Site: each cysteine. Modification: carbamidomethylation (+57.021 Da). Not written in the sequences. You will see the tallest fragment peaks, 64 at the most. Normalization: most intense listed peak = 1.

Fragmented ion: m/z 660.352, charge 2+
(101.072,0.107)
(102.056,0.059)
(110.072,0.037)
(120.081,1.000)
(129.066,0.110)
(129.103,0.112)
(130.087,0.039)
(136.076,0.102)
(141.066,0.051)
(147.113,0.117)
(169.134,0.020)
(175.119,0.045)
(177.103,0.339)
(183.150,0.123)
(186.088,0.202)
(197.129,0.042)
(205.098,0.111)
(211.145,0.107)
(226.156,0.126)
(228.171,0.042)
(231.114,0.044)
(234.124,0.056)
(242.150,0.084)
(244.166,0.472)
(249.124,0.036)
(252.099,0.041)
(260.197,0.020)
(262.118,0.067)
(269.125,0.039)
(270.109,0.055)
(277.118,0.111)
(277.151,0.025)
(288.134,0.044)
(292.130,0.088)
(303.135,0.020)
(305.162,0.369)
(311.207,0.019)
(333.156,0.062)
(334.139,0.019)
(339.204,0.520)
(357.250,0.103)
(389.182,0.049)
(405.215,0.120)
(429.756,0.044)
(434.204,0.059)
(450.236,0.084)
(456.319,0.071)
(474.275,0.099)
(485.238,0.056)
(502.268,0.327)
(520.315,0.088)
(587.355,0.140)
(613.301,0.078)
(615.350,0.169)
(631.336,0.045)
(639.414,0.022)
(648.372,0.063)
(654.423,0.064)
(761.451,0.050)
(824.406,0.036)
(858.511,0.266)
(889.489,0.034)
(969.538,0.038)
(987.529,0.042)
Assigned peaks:
y1 +K: 147.113
y2 +P: 244.166
y3 +L: 357.250
y4 +Y: 520.315
y5 +Q: 648.372
y6 +L: 761.451
y7 +P: 858.511
y7²⁺: 429.756
b2 +AG: 129.066
b3 +G: 186.088
b4 +F: 333.156
y1-H2O: 129.103
y1-NH3: 130.087
y2-H2O: 226.156
y8-H2O: 969.538
a2: 101.072
a4: 305.162
int(GF-CO): 177.103
int(PL-CO): 183.150
int(GF): 205.098
int(PL): 211.145
int(LQ): 242.150
int(FE-CO): 249.124
int(GGF): 262.118
int(FE): 277.118
int(QY): 292.130
int(GFE): 334.139
int(PLQ): 339.204
int(LQY): 405.215
int(PLQY): 502.268
int(PLQYL): 615.350
immonium E: 102.056
immonium F: 120.081
immonium Y: 136.076
Suggested sequence: AGGFEPLQYLPK - secure
PTMs: none
Calculated mass: 1318.6921 Da
Matched intensity: 80%
Backbone bonds with an ion: 10 of 11
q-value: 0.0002
Protein match: 5-methyltetrahydropteroyltriglutamate-homocysteine methyltransferase (NCU08434, Q1K8P1)
Location: 302-313
Species: Neurospora crassa
Observed mass: 1318.689 Da

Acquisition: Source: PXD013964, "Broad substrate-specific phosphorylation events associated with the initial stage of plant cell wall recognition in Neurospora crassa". The origin of the sample is Neurospora crassa. Mycelia lysed, reduced, alkylated, trypsin digested, C18 desalted; 200 µg peptides enriched for phosphopeptides by Fe3+-NTA IMAC; label-free LC-MS/MS on Q Exactive (HF) for global and phospho-proteome. Experimental condition: strain: FGSC 2489; genotype: wild type; medium: Vogel's salts, pre-grown on 2% sucrose; treatment: cellobiose; dose: 0.5%; time: 2 minute. Protease used: trypsin.